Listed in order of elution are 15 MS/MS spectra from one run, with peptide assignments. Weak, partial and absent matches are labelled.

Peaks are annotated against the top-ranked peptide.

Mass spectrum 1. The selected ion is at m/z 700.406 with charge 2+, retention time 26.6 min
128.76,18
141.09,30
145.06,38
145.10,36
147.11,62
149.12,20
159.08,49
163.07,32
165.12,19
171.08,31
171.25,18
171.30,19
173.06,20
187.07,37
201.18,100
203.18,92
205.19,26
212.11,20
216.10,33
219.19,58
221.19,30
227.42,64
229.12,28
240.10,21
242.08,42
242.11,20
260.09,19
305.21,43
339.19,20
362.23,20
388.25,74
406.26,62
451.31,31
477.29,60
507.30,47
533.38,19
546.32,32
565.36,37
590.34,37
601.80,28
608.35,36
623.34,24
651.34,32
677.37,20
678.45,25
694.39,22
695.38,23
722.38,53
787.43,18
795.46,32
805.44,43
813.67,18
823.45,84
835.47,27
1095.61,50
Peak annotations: 451.31 -> y1 +K(itraq8), 565.36 -> y2 +N, 678.45 -> y3 +I, 406.26 -> b1 +(itraq8)-T, 477.29 -> b2 +A, 651.34 -> b3 +C(pam), 722.38 -> b4 +A, 835.47 -> b5 +I, 623.34 -> a3, 305.21 -> intact tag
Best match: (itraq8)-TAC(pam)AINK(itraq8)
Match confidence: 90%
Not ruled out: -
PTMs: an iTRAQ 8-plex tag on the N-terminus, propionamide on C3 and an iTRAQ 8-plex tag on K7
Bond coverage: 6 of 6
Neutral mass: 1398.797 Da

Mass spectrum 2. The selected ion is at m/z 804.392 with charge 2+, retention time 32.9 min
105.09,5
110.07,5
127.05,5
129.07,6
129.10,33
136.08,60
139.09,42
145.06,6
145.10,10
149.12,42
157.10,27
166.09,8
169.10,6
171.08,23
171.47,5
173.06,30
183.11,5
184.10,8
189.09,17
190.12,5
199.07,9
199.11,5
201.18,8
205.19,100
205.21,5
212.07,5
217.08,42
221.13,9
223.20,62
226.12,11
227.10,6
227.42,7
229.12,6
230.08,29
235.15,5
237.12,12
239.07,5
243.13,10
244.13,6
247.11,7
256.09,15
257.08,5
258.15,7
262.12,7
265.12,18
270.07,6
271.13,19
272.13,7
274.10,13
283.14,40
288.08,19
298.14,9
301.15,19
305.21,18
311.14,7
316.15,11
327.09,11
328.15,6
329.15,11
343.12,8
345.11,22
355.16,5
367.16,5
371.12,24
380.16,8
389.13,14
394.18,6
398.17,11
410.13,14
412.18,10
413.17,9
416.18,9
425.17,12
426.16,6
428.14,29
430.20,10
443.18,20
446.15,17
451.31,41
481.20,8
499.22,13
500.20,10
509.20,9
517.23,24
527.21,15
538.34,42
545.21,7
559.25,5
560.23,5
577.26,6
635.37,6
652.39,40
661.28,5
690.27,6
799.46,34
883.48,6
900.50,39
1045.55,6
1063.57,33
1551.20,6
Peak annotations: 451.31 -> y1 +K(itraq8), 538.34 -> y2 +S, 652.39 -> y3 +N, 799.46 -> y4 +F, 900.50 -> y5 +T, 1063.57 -> y6 +Y, 217.08 -> b2 +TD, 274.10 -> b3 +G, 389.13 -> b4 +D, 446.15 -> b5 +G, 545.21 -> b6 +V, 635.37 -> y3-NH3, 883.48 -> y5-NH3, 1045.55 -> y6-H2O, 199.07 -> b2-H2O, 256.09 -> b3-H2O, 371.12 -> b4-H2O, 428.14 -> b5-H2O, 527.21 -> b6-H2O, 690.27 -> b7-H2O, 189.09 -> a2, 517.23 -> a6, 230.08 -> internal GDG, 394.18 -> internal YTF-H2O, 412.18 -> internal YTF, 136.08 -> immonium Y
Best match: TDGDGVYTFNSK(itraq8)
Match confidence: 99%
Not ruled out: -
PTMs: an iTRAQ 8-plex tag on K12
Bond coverage: 10 of 11
Neutral mass: 1606.769 Da

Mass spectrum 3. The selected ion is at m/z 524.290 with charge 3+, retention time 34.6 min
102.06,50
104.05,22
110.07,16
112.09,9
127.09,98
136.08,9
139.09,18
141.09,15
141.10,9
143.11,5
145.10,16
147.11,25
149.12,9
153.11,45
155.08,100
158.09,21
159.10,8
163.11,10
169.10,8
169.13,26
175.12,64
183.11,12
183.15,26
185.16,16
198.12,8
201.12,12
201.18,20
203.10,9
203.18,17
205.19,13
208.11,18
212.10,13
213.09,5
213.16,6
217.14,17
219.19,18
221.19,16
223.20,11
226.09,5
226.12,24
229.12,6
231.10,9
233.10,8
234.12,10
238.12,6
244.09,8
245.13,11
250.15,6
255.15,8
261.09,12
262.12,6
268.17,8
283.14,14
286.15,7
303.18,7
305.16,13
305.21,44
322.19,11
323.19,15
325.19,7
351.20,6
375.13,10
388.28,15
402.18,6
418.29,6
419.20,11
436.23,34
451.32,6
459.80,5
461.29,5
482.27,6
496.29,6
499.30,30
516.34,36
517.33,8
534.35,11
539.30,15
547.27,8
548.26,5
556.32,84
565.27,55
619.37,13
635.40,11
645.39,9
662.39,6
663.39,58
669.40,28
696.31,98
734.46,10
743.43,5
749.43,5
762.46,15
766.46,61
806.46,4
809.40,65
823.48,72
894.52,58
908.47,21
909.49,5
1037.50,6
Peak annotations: 175.12 -> y1 +R, 322.19 -> y2 +F, 436.23 -> y3 +N, 565.27 -> y4 +E, 283.14 -> y4++, 696.31 -> y5 +M, 809.40 -> y6 +L, 908.47 -> y7 +V, 1037.50 -> y8 +E, 534.35 -> b2 +K(itraq8)T, 663.39 -> b3 +E, 762.46 -> b4 +V, 158.09 -> y1-NH3, 305.16 -> y2-NH3, 419.20 -> y3-NH3, 547.27 -> y4-H2O, 516.34 -> b2-H2O, 517.33 -> b2-NH3, 645.39 -> b3-H2O, 635.40 -> a3, 375.13 -> internal MEN, 102.06 -> immonium E, 104.05 -> immonium M, 112.09 -> immonium R-NH3
Best match: K(itraq8)TEVLMENFR
Match confidence: 70%
Not ruled out: (itraq8)-KTEVLMENFR (prob. 25%)
Positional isomers that this scan does not fully resolve.
Neutral mass: 1569.848 Da

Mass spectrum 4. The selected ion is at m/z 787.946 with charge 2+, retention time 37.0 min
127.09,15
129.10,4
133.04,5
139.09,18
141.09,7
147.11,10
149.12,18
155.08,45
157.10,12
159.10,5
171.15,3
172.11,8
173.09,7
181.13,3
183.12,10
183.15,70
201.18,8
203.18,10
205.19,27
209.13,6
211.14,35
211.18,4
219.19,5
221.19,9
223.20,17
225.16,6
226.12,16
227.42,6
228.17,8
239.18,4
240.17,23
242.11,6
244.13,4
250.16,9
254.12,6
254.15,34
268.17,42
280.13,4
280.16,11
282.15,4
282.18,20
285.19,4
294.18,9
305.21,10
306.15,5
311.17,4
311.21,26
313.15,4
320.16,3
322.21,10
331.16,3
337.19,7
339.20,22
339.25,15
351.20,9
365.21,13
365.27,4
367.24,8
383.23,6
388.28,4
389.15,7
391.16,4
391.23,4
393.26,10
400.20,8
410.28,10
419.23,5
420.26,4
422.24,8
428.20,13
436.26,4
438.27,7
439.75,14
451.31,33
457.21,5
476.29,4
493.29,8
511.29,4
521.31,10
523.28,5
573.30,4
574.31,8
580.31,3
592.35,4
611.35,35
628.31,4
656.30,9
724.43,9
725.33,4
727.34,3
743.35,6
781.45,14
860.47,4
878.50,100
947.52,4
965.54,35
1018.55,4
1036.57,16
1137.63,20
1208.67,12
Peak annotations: 451.31 -> y1 +K(itraq8), 611.35 -> y2 +C(cam), 724.43 -> y3 +L, 781.45 -> y4 +G, 878.50 -> y5 +P, 965.54 -> y6 +S, 1036.57 -> y7 +A, 1137.63 -> y8 +T, 1208.67 -> y9 +A, 157.10 -> b2 +VG, 254.15 -> b3 +P, 367.24 -> b4 +L, 438.27 -> b5 +A, 947.52 -> y6-H2O, 1018.55 -> y7-H2O, 139.09 -> b2-H2O, 420.26 -> b5-H2O, 521.31 -> b6-H2O, 592.35 -> b7-H2O, 129.10 -> a2, 410.28 -> a5, 226.12 -> internal ATA-H2O, 242.11 -> internal SPG, 244.13 -> internal ATA, 268.17 -> internal GPL, 282.18 -> internal PLA, 313.15 -> internal ASPG, 331.16 -> internal ATAS, 383.23 -> internal PLAT, 428.20 -> internal PGLC(cam), 133.04 -> immonium C(cam)
Best match: VGPLATASPGLC(cam)K(itraq8)
Match confidence: 99%
Not ruled out: -
PTMs: carbamidomethylation on C12 and an iTRAQ 8-plex tag on K13
Bond coverage: 11 of 12
From protein: Inositol-3-phosphate synthase 1 (ISYNA1, A0A452FRH9)
Protein positions: 516-528
Neutral mass: 1573.877 Da

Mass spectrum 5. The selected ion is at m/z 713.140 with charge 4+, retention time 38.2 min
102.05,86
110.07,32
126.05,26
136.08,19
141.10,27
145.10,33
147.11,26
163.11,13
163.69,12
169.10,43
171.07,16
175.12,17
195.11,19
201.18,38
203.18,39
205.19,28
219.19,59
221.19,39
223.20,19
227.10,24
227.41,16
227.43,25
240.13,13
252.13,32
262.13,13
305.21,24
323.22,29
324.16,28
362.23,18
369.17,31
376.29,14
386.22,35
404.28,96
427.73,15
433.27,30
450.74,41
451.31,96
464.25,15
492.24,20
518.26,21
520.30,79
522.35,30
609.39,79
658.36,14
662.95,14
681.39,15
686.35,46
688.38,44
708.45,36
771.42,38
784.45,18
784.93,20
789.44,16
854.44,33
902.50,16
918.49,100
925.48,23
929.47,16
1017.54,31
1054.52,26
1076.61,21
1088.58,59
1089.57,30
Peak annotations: 451.31 -> y1 +K(itraq8), 522.35 -> y2 +A, 609.39 -> y3 +S, 708.45 -> y4 +V, 1076.61 -> y8, 784.45 -> y13++, 362.23 -> b1 +(itraq8)-G, 433.27 -> b2 +A, 520.30 -> b3 +S, 688.38 -> b5 +PA, 789.44 -> b6 +T, 918.49 -> b7 +E, 1017.54 -> b8 +V, 1088.58 -> b9 +A, 771.42 -> b6-H2O, 240.13 -> internal APA, 369.17 -> internal PAAE, 492.24 -> internal PPEPA, 102.05 -> immonium E, 305.21 -> intact tag
Best match: (itraq8)-GASPATEVAPPPPEPAPAAEVSAK(itraq8)
Match confidence: 99%
Not ruled out: -
PTMs: an iTRAQ 8-plex tag on the N-terminus and an iTRAQ 8-plex tag on K24
Bond coverage: 14 of 23
Neutral mass: 2848.531 Da

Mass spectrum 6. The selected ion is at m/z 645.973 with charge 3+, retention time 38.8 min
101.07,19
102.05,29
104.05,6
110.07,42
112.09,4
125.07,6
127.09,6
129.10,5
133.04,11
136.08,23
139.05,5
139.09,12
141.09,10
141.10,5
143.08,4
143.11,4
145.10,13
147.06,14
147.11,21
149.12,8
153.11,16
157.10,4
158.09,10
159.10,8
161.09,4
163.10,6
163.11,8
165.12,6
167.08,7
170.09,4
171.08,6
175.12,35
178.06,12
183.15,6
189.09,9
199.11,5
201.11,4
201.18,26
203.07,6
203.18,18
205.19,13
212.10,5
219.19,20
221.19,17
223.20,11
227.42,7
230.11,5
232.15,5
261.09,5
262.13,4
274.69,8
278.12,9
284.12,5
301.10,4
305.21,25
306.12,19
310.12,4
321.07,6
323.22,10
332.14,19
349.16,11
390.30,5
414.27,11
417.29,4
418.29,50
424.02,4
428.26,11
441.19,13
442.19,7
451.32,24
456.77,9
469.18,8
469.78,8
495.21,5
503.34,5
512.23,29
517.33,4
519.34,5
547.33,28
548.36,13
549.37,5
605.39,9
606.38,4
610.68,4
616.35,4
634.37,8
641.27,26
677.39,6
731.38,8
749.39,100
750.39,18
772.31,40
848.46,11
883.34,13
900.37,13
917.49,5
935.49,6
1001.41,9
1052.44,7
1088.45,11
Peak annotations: 175.12 -> y1 +R, 349.16 -> y2 +C(pam), 512.23 -> y3 +Y, 641.27 -> y4 +E, 772.31 -> y5 +M, 900.37 -> y6 +Q, 1001.41 -> y7 +T, 1088.45 -> y8 +S, 418.29 -> b1 +(itraq8)-L, 547.33 -> b2 +E, 634.37 -> b3 +S, 749.39 -> b4 +D, 848.46 -> b5 +V, 935.49 -> b6 +S, 158.09 -> y1-NH3, 332.14 -> y2-NH3, 495.21 -> y3-NH3, 883.34 -> y6-NH3, 616.35 -> b3-H2O, 731.38 -> b4-H2O, 917.49 -> b6-H2O, 390.30 -> a1, 519.34 -> a2, 606.38 -> a3, 161.09 -> internal ST-CO, 171.08 -> internal ST-H2O, 189.09 -> internal ST, 203.07 -> internal SD, 212.10 -> internal TQ-H2O, 230.11 -> internal TQ, 261.09 -> internal ME, 101.07 -> immonium Q, 102.05 -> immonium E, 104.05 -> immonium M, 112.09 -> immonium R-NH3, 136.08 -> immonium Y, 305.21 -> intact tag
Best match: (itraq8)-LESDVSTQMEYC(pam)R
Match confidence: 75%
Not ruled out: -
Neutral mass: 1934.897 Da

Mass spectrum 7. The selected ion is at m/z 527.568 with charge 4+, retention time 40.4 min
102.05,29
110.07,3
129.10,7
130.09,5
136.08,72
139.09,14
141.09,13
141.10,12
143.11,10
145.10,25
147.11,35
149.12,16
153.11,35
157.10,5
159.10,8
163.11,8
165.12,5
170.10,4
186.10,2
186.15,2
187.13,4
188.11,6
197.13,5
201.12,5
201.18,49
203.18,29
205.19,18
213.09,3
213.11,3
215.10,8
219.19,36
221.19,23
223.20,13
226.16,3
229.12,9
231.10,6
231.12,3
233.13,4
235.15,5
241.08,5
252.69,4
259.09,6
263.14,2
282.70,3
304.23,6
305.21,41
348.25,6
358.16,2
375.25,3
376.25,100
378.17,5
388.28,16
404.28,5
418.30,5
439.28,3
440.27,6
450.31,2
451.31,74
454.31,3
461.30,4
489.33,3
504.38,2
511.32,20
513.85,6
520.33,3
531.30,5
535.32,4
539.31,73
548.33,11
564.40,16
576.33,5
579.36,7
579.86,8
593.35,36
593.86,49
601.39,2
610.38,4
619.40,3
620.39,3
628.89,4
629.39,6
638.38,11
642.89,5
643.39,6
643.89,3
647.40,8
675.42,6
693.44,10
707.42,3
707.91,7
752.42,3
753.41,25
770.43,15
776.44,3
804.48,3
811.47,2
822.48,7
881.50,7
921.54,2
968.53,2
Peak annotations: 451.31 -> y1 +K(itraq8), 226.16 -> y1++, 564.40 -> y2 +L, 282.70 -> y2++, 693.44 -> y3 +E, 822.48 -> y4 +E, 921.54 -> y5 +V, 376.25 -> b1 +(itraq8)-A, 539.31 -> b2 +Y, 638.38 -> b3 +V, 753.41 -> b4 +D, 593.35 -> b5++ +K(itraq8), 642.89 -> b6++ +V, 675.42 -> y3-H2O, 804.48 -> y4-H2O, 348.25 -> a1, 511.32 -> a2, 610.38 -> a3, 358.16 -> internal VEE, 647.40 -> internal VDK(itraq8), 776.44 -> internal DK(itraq8)VE, 102.05 -> immonium E, 136.08 -> immonium Y, 305.21 -> intact tag, 593.86 -> b5++ 13C, 643.39 -> b6++ 13C
Best match: (itraq8)-AYVDK(itraq8)VEELK(itraq8) selected as M+1
Match confidence: 99%
Not ruled out: -
PTMs: an iTRAQ 8-plex tag on the N-terminus, an iTRAQ 8-plex tag on K5 and an iTRAQ 8-plex tag on K10
Bond coverage: 9 of 9
From protein: Acyl-CoA-binding protein (DBI, A0A8C2XT85)
Protein positions: 151-160
Neutral mass: 2106.243 Da (M+1 peak)

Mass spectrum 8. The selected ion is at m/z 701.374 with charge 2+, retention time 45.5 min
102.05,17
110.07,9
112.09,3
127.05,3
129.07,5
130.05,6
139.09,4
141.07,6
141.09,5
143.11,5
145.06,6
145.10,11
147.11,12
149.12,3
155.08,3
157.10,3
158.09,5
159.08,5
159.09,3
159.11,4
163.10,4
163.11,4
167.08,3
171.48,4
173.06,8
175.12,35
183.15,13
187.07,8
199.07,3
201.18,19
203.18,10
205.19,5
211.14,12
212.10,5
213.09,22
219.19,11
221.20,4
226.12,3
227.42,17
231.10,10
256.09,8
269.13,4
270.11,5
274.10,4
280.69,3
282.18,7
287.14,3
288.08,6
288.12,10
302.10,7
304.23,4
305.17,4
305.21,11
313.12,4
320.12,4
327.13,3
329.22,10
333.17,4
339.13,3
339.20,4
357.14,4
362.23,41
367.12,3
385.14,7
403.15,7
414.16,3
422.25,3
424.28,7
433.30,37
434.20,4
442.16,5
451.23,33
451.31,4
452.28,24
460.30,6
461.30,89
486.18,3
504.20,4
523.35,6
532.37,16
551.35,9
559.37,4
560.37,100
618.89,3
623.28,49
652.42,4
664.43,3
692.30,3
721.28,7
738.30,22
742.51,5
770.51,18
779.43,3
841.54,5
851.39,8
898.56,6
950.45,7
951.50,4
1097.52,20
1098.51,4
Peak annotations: 175.12 -> y1 +R, 451.23 -> y3 +FE, 623.28 -> y5 +GD, 738.30 -> y6 +N(deam), 851.39 -> y7 +L, 950.45 -> y8 +V, 452.28 -> b1 +(itraq8)-F, 551.35 -> b2 +V, 664.43 -> b3 +L, 951.50 -> b6 +N(deam)GD, 158.09 -> y1-NH3, 287.14 -> y2-NH3, 434.20 -> y3-NH3, 721.28 -> y6-NH3, 424.28 -> a1, 523.35 -> a2, 288.08 -> internal N(deam)GD, 320.12 -> internal GDF, 102.05 -> immonium E, 112.09 -> immonium R-NH3, 305.21 -> intact tag
Best match: (itraq8)-FVLN(deam)GDFER
Match confidence: 90%
Not ruled out: -
PTMs: an iTRAQ 8-plex tag on the N-terminus and deamidation on N4
Bond coverage: 6 of 8
Neutral mass: 1400.733 Da

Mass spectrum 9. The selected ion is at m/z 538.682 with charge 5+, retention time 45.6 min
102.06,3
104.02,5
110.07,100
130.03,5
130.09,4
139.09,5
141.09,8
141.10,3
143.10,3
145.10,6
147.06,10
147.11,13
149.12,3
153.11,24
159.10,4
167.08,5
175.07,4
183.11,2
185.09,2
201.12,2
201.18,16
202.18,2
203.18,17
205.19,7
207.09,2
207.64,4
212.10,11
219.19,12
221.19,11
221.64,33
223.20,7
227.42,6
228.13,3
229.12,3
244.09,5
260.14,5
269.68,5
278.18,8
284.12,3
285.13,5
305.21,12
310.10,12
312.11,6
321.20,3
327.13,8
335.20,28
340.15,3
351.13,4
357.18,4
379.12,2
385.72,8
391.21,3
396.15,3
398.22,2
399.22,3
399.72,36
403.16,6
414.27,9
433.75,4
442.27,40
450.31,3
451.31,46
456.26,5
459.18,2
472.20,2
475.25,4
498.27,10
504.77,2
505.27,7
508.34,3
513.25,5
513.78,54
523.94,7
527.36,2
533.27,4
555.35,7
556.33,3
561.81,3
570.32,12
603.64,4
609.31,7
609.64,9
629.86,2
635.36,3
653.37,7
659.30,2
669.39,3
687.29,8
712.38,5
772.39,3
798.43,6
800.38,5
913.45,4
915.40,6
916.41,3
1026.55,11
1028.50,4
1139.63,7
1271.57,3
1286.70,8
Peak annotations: 451.31 -> y1 +K(itraq8), 669.39 -> y3 +AM(ox), 335.20 -> y3++, 798.43 -> y4 +E, 399.72 -> y4++, 913.45 -> y5 +D, 1026.55 -> y6 +L, 513.78 -> y6++, 1139.63 -> y7 +I, 570.32 -> y7++, 442.27 -> b1 +(itraq8)-H, 221.64 -> b1++, 391.21 -> y4-NH3++, 504.77 -> y6-H2O++, 505.27 -> y6-NH3++, 561.81 -> y7-NH3++, 414.27 -> a1, 201.12 -> internal LD-CO, 229.12 -> internal LD, 102.06 -> immonium E, 110.07 -> immonium H
Best match: (itraq8)-HSEDFQRQFAILDEAM(ox)K(itraq8)
Match confidence: 30%
Not ruled out: -
Neutral mass: 2688.374 Da

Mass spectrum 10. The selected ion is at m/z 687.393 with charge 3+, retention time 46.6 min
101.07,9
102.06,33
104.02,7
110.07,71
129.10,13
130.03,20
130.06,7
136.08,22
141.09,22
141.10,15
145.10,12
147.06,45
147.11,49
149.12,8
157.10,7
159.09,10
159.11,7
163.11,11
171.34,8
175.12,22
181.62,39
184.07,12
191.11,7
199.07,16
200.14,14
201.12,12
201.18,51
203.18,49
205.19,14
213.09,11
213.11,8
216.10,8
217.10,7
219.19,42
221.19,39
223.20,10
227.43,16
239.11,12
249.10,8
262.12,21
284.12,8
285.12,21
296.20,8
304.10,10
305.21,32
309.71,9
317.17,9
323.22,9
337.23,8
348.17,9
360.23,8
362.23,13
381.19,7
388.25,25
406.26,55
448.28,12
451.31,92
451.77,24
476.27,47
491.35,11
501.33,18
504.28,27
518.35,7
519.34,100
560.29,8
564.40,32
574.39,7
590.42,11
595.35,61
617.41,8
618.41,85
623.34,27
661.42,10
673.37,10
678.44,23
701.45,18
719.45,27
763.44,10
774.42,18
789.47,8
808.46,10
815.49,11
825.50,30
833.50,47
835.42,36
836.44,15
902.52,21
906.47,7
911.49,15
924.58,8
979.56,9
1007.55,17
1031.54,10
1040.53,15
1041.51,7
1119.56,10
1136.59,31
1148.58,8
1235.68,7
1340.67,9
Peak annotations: 451.31 -> y1 +K(itraq8), 564.40 -> y2 +L, 678.44 -> y3 +N, 825.50 -> y4 +F, 924.58 -> y5 +V, 406.26 -> b1 +(itraq8)-T, 519.34 -> b2 +I, 618.41 -> b3 +V, 719.45 -> b4 +T, 833.50 -> b5 +N, 1007.55 -> b6 +C(pam), 1136.59 -> b7 +E, 661.42 -> y3-NH3, 501.33 -> b2-H2O, 701.45 -> b4-H2O, 815.49 -> b5-H2O, 1119.56 -> b7-NH3, 491.35 -> a2, 590.42 -> a3, 102.06 -> immonium E, 305.21 -> intact tag
Best match: (itraq8)-TIVTNC(pam)EVFNLK(itraq8)
Match confidence: 90%
Not ruled out: -
PTMs: an iTRAQ 8-plex tag on the N-terminus, propionamide on C6 and an iTRAQ 8-plex tag on K12
Bond coverage: 11 of 11
Neutral mass: 2059.157 Da

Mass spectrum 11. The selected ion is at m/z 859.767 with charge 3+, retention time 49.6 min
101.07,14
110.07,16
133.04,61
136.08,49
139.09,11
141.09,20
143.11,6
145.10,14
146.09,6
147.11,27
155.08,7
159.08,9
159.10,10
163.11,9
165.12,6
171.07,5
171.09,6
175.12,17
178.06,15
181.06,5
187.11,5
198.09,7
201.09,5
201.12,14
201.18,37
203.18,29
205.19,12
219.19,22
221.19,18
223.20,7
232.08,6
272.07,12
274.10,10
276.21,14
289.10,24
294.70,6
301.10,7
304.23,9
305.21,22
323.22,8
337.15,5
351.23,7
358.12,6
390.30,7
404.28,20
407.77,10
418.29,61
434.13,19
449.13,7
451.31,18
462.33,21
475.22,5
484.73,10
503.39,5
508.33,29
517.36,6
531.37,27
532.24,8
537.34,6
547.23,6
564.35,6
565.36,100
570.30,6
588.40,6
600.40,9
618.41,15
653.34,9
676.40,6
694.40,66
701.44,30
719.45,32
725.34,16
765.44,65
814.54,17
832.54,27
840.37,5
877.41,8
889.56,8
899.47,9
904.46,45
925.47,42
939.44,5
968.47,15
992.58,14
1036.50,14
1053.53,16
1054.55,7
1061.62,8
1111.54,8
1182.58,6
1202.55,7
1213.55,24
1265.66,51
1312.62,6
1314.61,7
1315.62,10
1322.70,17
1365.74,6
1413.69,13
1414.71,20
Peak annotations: 451.31 -> y1 +K(itraq8), 508.33 -> y2 +G, 694.40 -> y3 +E(cam), 765.44 -> y4 +A, 925.47 -> y5 +C(cam), 1053.53 -> y6 +Q, 1213.55 -> y7 +C(cam), 1312.62 -> y8 +V, 418.29 -> b1 +(itraq8)-L, 531.37 -> b2 +L, 618.41 -> b3 +S, 719.45 -> b4 +T, 832.54 -> b5 +L, 992.58 -> b6 +C(cam), 1265.66 -> b9 +SAD, 676.40 -> y3-H2O, 1036.50 -> y6-NH3, 600.40 -> b3-H2O, 701.44 -> b4-H2O, 814.54 -> b5-H2O, 390.30 -> a1, 274.10 -> internal SAD, 434.13 -> internal C(cam)SAD, 449.13 -> internal C(cam)QC(cam), 101.07 -> immonium Q, 133.04 -> immonium C(cam)
Best match: (itraq8)-LLSTLC(cam)SADVC(cam)QC(cam)AE(cam)GK(itraq8)
Match confidence: 65%
Not ruled out: -
Neutral mass: 2576.279 Da

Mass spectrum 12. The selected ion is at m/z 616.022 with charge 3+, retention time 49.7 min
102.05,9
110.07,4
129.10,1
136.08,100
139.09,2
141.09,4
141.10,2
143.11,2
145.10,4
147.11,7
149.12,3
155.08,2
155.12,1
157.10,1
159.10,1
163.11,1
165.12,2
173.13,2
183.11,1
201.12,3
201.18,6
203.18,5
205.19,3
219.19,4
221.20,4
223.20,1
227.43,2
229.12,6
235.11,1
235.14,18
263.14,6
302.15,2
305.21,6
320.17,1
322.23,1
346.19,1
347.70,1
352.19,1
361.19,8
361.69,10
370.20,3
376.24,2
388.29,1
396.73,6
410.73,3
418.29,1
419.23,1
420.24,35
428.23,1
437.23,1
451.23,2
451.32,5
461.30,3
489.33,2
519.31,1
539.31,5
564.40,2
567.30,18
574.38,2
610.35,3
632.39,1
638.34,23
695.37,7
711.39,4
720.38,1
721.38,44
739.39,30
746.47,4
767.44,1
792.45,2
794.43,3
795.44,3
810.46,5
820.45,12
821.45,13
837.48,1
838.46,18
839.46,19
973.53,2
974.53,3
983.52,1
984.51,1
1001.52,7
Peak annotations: nothing assigned
Best match: unassigned
Neutral mass: 1845.044 Da

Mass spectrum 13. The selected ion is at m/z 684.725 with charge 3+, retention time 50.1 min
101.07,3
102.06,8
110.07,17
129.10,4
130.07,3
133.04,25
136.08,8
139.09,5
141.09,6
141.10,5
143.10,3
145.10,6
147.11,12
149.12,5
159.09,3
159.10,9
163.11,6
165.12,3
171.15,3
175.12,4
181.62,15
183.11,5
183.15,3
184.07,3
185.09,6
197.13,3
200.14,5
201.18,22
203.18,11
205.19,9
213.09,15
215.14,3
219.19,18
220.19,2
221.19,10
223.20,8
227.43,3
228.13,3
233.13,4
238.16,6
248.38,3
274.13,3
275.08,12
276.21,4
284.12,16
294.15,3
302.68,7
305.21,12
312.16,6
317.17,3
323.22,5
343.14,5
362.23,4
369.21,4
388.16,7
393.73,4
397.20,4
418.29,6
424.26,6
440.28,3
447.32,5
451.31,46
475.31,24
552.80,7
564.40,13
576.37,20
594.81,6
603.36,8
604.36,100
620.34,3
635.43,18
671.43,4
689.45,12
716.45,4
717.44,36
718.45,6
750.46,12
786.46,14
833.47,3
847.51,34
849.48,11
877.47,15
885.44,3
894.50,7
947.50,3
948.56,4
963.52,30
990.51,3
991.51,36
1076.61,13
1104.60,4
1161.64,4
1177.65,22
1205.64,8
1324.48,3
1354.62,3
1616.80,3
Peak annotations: 451.31 -> y1 +K(itraq8), 564.40 -> y2 +L, 635.43 -> y3 +A, 750.46 -> y4 +D, 847.51 -> y5 +P, 424.26 -> y5++, 948.56 -> y6 +T, 418.29 -> b1 +(itraq8)-L, 604.36 -> b2 +E(cam), 717.44 -> b3 +I, 877.47 -> b4 +C(cam), 991.51 -> b5 +N, 1104.60 -> b6 +L, 1205.64 -> b7 +T, 576.37 -> a2, 689.45 -> a3, 963.52 -> a5, 1177.65 -> a7, 284.12 -> internal PDA, 388.16 -> internal IC(cam)N, 397.20 -> internal PDAL, 133.04 -> immonium C(cam), 305.21 -> intact tag
Best match: (itraq8)-LE(cam)IC(cam)NLTPDALK(itraq8)
Match confidence: 70%
Not ruled out: -
Neutral mass: 2051.153 Da

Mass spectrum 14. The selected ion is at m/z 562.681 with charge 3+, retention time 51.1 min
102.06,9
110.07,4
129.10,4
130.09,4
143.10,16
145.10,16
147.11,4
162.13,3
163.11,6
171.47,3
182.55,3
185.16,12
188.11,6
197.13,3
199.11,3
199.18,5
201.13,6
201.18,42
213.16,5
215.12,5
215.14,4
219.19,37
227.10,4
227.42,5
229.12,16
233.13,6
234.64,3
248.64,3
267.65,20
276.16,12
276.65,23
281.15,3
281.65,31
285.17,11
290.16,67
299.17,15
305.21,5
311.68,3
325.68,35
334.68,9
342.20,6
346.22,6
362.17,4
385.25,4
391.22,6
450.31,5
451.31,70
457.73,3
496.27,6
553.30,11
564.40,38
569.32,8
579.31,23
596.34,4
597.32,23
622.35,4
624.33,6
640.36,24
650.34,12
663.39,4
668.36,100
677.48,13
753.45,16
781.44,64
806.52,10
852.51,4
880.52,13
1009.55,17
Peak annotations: nothing assigned
Best match: not identified
Neutral mass: 1685.021 Da

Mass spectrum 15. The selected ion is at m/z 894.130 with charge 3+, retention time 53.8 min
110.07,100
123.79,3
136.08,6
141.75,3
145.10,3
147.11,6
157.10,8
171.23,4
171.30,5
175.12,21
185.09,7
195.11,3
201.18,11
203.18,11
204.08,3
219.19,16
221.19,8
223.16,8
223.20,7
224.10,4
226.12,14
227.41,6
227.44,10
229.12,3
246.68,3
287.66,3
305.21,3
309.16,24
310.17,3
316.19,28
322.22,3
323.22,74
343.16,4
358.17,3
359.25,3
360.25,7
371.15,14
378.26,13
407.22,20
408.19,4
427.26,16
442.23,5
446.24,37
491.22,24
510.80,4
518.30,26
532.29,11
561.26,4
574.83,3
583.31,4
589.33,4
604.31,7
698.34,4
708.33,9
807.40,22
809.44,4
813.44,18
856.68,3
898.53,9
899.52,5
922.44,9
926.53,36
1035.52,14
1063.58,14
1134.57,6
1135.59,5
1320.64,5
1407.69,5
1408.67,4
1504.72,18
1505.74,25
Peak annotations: 175.12 -> y1 +R, 446.24 -> y4 +AAE, 561.26 -> y5 +D, 708.33 -> y6 +F, 807.40 -> y7 +V, 922.44 -> y8 +D, 1035.52 -> y9 +L, 1134.57 -> y10 +V, 1320.64 -> y12 +GE, 1407.69 -> y13 +S, 1504.72 -> y14 +P, 813.44 -> b5, 926.53 -> b6 +I, 1063.58 -> b7 +H, 532.29 -> b7++, 358.17 -> y3-NH3, 898.53 -> a6, 371.15 -> internal PSGE, 583.31 -> internal PSGEVL, 110.07 -> immonium H
Best match: (itraq8)-QAPQ(-nh3)TIHLPSGEVLDVFDAAER
Match confidence: 35%
Not ruled out: (itraq8)-Q(-nh3)APQTIHLPSGEVLDVFDAAER (prob. 35%)
Positional isomers that this scan does not fully resolve.
Neutral mass: 2679.368 Da

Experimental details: Sample: Capra hircus. Experimental condition: strain: Anhui white goat; material: ovary; itraq mix: prepubertal and pubertal ovaries. Peptides were generated by digestion with trypsin. Data were collected on Q Exactive HF.